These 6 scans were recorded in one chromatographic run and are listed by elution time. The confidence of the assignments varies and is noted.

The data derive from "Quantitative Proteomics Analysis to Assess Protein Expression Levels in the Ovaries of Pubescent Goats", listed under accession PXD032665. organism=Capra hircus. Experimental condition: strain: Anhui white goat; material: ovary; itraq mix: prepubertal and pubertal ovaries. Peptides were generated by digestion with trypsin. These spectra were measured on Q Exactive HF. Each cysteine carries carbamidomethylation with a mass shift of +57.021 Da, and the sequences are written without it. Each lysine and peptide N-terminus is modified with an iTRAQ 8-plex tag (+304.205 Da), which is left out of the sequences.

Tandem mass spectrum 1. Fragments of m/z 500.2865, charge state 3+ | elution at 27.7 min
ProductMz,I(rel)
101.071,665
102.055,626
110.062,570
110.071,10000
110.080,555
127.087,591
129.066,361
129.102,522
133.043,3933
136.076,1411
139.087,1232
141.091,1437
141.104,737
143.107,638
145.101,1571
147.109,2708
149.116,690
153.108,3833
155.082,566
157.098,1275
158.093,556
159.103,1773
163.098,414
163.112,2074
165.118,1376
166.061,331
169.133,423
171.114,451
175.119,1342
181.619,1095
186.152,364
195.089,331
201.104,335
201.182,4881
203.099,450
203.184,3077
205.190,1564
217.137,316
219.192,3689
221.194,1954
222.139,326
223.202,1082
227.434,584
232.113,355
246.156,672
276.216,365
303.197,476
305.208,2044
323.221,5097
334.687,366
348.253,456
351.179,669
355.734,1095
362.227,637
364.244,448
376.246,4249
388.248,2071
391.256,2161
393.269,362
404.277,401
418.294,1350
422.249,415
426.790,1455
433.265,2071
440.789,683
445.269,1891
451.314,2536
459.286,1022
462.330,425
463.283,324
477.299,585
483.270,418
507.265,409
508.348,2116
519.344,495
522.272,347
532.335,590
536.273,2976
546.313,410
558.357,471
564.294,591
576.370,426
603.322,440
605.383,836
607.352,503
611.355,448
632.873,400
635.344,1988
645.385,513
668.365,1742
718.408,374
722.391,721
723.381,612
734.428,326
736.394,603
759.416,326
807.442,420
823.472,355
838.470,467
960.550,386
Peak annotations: 451.31 = y1 +K | 508.35 = y2 +G | 605.38 = y3 +P | 303.20 = y3^2 | 418.29 = b1 +I | 519.34 = b2 +T | 576.37 = b3 +G | 736.39 = b4 +C | 807.44 = b5 +A | 246.16 = y2-NH3^2 | 558.36 = b3-H2O | 133.04 = imm(C(cam))
Call: ITGCASPGK, fairly confident, 90%
Monoisotopic mass: 1497.8435 Da | Observed mass: 1497.838 Da | Order not fixed by the main ion series: none

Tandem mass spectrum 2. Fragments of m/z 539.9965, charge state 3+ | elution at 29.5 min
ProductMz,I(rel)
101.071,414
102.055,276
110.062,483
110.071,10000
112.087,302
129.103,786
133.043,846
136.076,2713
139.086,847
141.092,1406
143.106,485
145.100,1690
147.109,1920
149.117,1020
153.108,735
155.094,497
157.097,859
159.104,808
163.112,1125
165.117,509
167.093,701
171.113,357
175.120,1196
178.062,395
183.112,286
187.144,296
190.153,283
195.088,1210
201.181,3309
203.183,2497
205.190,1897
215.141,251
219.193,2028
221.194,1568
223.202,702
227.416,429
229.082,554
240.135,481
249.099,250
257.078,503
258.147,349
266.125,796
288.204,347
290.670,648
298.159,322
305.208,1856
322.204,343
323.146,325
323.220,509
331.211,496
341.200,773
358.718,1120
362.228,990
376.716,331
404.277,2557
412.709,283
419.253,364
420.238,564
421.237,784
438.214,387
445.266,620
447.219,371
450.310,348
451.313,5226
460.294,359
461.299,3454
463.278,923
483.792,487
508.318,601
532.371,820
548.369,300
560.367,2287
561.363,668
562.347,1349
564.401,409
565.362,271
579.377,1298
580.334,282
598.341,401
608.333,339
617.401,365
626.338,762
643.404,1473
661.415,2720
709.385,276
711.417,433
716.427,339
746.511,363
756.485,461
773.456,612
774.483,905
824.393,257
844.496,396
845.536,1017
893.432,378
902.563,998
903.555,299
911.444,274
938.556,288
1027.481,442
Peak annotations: 451.31 = y1 +K | 579.38 = y2 +Q | 716.43 = y3 +H | 358.72 = y3^2 | 773.46 = y4 +G | 844.50 = y5 +A | 404.28 = b1 +V | 461.30 = b2 +G | 560.37 = b3 +V | 661.42 = b4 +T | 774.48 = b5 +L | 845.54 = b6 +A | 902.56 = b7 +G | 561.36 = y2-H2O | 562.35 = y2-NH3 | 643.40 = b4-H2O | 756.49 = b5-H2O | 532.37 = a3 | 266.13 = internal AGH | 323.15 = internal GHQ | 101.07 = imm(Q) | 110.07 = imm(H) | 305.21 = intact tag
Call: VGVTLAGHQK, confident, 99%
Monoisotopic mass: 1616.9823 Da | Observed mass: 1616.968 Da | Order not fixed by the main ion series: none

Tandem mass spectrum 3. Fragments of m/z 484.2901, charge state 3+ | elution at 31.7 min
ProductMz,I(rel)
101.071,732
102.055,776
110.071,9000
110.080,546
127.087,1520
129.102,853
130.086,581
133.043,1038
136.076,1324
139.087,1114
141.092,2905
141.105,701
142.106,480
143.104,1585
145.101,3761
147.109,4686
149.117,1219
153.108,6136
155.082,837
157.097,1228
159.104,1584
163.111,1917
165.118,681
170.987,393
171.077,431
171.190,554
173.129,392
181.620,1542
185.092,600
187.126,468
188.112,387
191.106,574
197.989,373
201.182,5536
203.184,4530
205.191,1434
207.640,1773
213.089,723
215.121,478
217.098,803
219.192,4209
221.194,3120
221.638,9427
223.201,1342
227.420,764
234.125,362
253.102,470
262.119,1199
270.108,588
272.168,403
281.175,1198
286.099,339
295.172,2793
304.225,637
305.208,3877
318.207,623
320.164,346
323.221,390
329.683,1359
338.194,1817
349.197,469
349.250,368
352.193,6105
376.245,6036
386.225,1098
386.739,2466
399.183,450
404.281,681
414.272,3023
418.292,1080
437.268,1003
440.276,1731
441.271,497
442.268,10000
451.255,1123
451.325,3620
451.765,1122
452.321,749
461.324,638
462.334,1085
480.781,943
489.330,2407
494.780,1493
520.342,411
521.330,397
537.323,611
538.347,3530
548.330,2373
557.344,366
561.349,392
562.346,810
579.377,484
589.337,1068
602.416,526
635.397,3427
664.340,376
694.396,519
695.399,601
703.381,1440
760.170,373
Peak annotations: 451.33 = y1 +K | 538.35 = y2 +S | 635.40 = y3 +P | 318.21 = y3^2 | 442.27 = b1 +H | 221.64 = b1^2 | 589.34 = b2 +F | 295.17 = b2^2 | 703.38 = b3 +N | 352.19 = b3^2 | 520.34 = y2-H2O | 521.33 = y2-NH3 | 414.27 = a1 | 561.35 = a2 | 110.07 = imm(H)
Call: HFNLPSK, leaning, 80%; alternatively something unlisted, doubtful, 20%
Observed mass: 1449.848 Da

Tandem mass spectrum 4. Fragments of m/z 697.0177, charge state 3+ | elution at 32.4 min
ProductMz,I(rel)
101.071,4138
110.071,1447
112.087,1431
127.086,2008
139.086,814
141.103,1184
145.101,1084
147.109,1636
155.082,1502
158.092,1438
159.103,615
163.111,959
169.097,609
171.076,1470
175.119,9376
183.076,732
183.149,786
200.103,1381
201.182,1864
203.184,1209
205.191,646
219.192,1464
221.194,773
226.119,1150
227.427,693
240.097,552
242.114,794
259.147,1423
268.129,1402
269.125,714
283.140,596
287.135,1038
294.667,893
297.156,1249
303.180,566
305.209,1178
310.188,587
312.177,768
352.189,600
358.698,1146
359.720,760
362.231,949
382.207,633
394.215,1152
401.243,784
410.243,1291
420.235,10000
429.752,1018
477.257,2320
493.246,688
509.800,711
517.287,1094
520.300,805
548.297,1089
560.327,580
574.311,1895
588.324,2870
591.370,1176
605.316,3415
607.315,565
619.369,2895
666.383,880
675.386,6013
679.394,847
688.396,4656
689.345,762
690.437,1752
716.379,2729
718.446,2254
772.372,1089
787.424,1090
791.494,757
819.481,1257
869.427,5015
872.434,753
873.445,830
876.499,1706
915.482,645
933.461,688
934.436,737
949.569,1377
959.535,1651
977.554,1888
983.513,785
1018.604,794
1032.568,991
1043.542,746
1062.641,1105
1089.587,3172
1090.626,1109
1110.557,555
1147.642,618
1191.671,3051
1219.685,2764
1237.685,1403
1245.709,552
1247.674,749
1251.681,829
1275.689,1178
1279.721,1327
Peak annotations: 175.12 = y1 +R | 312.18 = y2 +H | 574.31 = y4 +YV | 689.35 = y5 +D | 420.24 = b1 +D | 517.29 = b2 +P | 588.32 = b3 +A | 716.38 = b4 +Q | 787.42 = b5 +A | 915.48 = b6 +Q | 1043.54 = b7 +Q | 158.09 = y1-NH3 | 394.22 = y3-NH3 | 772.37 = y6-CH4SO | 869.43 = y7-CH4SO | 560.33 = a3 | 688.40 = a4 | 297.16 = internal PAQ | 101.07 = imm(Q) | 110.07 = imm(H) | 112.09 = imm(R-NH3)
Call: DPAQAQQLPM[+15.9949]DYVHR, confident, 99%
Monoisotopic mass: 2088.0365 Da | Observed mass: 2088.031 Da | Order not fixed by the main ion series: L8-M10, Y12-V13

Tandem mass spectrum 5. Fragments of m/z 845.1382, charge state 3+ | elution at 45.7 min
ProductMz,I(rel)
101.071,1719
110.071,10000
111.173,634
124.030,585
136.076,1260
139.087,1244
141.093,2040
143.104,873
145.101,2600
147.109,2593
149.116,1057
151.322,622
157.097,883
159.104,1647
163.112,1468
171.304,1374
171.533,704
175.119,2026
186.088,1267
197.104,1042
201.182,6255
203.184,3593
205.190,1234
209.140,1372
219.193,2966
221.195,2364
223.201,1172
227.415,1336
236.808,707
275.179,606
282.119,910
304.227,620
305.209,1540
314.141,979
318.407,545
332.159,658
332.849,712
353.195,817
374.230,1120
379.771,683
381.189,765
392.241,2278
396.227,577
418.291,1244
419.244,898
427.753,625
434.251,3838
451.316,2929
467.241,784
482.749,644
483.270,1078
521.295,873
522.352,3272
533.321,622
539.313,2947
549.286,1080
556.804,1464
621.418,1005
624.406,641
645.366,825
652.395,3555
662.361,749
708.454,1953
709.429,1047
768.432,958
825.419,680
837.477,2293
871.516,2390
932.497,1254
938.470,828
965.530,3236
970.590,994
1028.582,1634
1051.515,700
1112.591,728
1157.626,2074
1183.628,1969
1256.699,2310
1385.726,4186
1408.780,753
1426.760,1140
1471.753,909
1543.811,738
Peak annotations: 451.32 = y1 +K | 522.35 = y2 +A | 621.42 = y3 +V | 708.45 = y4 +S | 871.52 = y5 +Y | 970.59 = y6 +V | 392.24 = b1 +S | 539.31 = b2 +F | 652.40 = b3 +I | 709.43 = b4 +G | 837.48 = b5 +Q | 965.53 = b6 +Q | 1112.59 = b7 +F | 1183.63 = b8 +A | 1426.76 = b11 +VGS | 427.75 = y5-NH3^2 | 932.50 = y15-H2O^2 | 521.30 = b2-H2O | 624.41 = a3 | 282.12 = internal GSH | 381.19 = internal VGSH | 101.07 = imm(Q) | 110.07 = imm(H) | 136.08 = imm(Y) | 305.21 = intact tag
Call: SFIGQQFAVGSHVYSVAK, confident, 99%
Monoisotopic mass: 2532.3950 Da | Observed mass: 2532.393 Da | Order not fixed by the main ion series: V9-S11

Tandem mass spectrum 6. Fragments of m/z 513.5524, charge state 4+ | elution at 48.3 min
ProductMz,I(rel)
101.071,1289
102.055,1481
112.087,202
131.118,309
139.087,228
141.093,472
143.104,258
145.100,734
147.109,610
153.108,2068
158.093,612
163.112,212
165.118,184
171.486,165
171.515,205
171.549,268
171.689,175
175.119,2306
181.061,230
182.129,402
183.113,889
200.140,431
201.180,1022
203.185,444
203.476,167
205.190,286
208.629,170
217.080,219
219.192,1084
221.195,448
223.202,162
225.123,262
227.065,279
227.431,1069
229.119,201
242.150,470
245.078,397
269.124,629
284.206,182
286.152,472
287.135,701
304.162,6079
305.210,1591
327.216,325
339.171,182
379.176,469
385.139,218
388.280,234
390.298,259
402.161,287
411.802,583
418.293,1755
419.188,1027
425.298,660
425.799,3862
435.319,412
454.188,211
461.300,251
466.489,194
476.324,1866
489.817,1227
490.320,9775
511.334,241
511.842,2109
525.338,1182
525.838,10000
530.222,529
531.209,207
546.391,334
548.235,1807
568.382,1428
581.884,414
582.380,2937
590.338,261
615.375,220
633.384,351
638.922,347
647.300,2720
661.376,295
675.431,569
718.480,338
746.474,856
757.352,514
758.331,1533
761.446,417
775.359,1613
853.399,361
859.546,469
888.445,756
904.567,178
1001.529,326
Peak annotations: 175.12 = y1 +R | 304.16 = y2 +E | 419.19 = y3 +D | 548.24 = y4 +E | 647.30 = y5 +V | 775.36 = y6 +Q | 888.45 = y7 +L | 1001.53 = y8 +L | 418.29 = b1 +L | 425.80 = b2^2 +K | 490.32 = b3^2 +E | 525.84 = b4^2 +A | 582.38 = b5^2 +L | 638.92 = b6^2 +L | 158.09 = y1-NH3 | 286.15 = y2-H2O | 287.14 = y2-NH3 | 402.16 = y3-NH3 | 530.22 = y4-H2O | 531.21 = y4-NH3 | 757.35 = y6-H2O | 758.33 = y6-NH3 | 379.18 = y6-H2O^2 | 390.30 = a1 | 227.07 = internal ED-H2O | 229.12 = internal VE | 242.15 = internal LQ | 245.08 = internal ED | 615.38 = internal KEA-H2O | 633.38 = internal KEA | 746.47 = internal KEAL | 101.07 = imm(Q) | 102.06 = imm(E) | 112.09 = imm(R-NH3) | 305.21 = intact tag
Call: LKEALLQVEDER, confident, 99%
Monoisotopic mass: 2050.1884 Da | Protein match: Myosin-11 (MYH11, A0A452E5B5) | Taxon: Capra hircus | Observed mass: 2050.180 Da | Order not fixed by the main ion series: none